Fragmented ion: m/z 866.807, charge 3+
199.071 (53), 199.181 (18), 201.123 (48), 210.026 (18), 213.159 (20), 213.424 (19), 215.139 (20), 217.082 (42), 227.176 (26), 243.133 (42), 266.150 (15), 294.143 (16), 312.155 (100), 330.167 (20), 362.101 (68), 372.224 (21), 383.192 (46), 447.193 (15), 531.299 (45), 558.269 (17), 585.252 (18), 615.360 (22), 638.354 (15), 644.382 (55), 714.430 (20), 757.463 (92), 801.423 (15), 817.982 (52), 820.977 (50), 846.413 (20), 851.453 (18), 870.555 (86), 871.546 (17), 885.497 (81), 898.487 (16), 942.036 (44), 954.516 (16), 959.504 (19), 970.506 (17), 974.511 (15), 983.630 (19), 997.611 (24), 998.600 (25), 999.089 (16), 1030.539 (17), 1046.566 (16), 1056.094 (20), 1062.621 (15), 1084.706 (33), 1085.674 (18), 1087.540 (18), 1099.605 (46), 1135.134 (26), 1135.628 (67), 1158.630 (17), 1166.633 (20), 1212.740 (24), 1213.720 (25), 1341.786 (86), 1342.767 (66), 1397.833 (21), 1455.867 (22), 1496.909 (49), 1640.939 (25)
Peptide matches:
  ESLASDLLEWIEQTIIILNNRK (prob. 0.99)
Formula: C116H192N30O37; Monoisotopic mass: 2597.4065 Da; Share of listed intensity explained: 59%; Backbone bonds with an ion: 14 of 21; Source protein: Spectrin beta chain, non-erythrocytic 1 (SPTBN1, Q01082); Residues: 308-329; Precursor neutral mass: 2597.399 Da
Ions assigned:
y4	531.30
y4++	266.15
y5	644.38
y6	757.46
y7	870.56
y8	983.63
y10	1212.74
y11	1341.79
y13	1640.94
y13++	820.98
y14++	885.50
y15++	942.04
y17++	1056.09
y18++	1099.61
y19++	1135.13
b2	217.08
b3	330.17
b2-H2O	199.07
b3-H2O	312.16
b4-H2O	383.19
b6-H2O	585.25
int(LL-CO)	199.18
int(SL)	201.12
int(TI)	215.14
int(LL)	227.18
int(LE)	243.13
y19++ iso1	1135.63

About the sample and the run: Biological source: Homo sapiens. Recorded for this sample: material: lung tissue; clinical group: lung adenocarcinoma tumor; method: nanoLC-MS/MS, Q Exactive Plus, data-dependent, label-free. Dissociation method: HCD.